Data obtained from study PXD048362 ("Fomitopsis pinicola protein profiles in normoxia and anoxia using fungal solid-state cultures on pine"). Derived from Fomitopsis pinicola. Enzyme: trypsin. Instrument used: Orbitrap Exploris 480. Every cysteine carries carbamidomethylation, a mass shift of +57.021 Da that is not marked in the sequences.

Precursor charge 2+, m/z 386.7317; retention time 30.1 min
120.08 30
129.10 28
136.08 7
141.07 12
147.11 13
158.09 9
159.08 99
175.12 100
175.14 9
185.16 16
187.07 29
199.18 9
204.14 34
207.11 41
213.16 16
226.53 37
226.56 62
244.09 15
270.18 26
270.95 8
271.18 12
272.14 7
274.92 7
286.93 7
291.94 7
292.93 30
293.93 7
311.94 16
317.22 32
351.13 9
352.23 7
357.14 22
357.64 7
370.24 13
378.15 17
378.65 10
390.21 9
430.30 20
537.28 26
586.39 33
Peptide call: DAGVIIGK (0.99)
Mods: none
Elemental formula: C34H61N9O11
Calculated mass: 771.4491 Da
Explained intensity: 37%
Observed mass: 771.449 Da
Order not shown by the fragments: D1-A2
Ions assigned:
y1-H2O: 129.10
y1: 147.11
a2: 159.08
b2: 187.07
y2: 204.14
b3: 244.09
internal GVI: 270.18
y3: 317.22
y4: 430.30
y6: 586.39